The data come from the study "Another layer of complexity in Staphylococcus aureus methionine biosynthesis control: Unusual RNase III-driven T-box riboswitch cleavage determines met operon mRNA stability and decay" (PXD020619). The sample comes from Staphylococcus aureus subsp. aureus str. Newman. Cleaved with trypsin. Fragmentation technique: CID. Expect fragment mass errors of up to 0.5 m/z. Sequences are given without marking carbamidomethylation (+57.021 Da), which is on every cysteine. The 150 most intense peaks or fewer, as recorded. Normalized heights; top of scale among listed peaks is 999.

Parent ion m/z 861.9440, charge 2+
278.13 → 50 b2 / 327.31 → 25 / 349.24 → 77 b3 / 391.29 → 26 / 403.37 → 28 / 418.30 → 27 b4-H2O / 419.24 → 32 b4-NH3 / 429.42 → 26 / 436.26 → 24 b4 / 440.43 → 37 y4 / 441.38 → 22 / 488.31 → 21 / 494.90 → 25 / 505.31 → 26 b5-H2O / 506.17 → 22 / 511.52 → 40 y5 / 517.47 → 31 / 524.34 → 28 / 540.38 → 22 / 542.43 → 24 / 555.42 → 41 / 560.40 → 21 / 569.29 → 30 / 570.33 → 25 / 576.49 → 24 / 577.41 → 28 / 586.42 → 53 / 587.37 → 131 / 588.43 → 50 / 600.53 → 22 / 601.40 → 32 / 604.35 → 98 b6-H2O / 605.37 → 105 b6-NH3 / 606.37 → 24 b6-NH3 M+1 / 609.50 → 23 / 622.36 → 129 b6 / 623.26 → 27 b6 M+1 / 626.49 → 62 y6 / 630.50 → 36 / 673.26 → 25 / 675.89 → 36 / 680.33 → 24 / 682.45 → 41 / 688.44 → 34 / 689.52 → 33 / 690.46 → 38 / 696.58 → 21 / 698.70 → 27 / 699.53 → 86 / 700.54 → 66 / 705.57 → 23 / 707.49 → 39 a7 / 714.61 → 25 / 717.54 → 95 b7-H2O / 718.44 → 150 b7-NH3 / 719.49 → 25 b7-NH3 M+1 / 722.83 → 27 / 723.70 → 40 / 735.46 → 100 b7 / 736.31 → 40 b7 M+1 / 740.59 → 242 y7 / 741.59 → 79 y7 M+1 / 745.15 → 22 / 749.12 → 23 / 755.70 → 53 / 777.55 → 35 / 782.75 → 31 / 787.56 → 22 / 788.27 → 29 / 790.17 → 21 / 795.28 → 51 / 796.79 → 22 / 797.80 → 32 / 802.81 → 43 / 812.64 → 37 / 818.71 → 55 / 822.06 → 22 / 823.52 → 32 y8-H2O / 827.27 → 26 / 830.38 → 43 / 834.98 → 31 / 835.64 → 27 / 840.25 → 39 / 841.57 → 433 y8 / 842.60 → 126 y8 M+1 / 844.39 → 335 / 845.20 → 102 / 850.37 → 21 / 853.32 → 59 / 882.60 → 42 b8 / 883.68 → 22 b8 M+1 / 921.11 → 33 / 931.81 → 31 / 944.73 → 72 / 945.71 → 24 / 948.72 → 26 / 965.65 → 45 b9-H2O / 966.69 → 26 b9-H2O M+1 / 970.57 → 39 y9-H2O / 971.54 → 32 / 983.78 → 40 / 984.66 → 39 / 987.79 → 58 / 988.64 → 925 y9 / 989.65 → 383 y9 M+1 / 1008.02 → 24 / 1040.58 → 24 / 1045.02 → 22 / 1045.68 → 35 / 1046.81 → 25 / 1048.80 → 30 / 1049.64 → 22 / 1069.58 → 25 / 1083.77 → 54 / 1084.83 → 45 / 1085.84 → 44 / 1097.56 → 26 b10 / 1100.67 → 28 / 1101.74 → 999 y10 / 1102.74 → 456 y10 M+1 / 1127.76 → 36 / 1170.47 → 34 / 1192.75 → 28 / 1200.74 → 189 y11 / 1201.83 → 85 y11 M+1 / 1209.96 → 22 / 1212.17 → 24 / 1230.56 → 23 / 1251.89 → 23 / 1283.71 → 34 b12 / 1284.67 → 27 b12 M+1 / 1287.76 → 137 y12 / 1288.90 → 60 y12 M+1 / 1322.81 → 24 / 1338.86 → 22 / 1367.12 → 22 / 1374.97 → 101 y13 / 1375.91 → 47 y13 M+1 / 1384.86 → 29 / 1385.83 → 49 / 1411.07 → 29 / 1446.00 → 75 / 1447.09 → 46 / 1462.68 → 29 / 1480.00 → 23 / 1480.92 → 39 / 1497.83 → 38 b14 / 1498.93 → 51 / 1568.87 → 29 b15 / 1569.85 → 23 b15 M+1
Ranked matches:
1. YNASSVIFTNDATIAK[Label:13C(6)15N(2)]	99%
PTMs: a heavy SILAC label on K16
Precursor error: +1.1 ppm
Intensity explained: 60%
Protein match: Putative hemin transport system permease protein HrtB (NWMN_0250, A0A0H3K6N2)
Position in protein: 165-180
Protein's organism: Staphylococcus aureus
Measured neutral mass: 1721.873 Da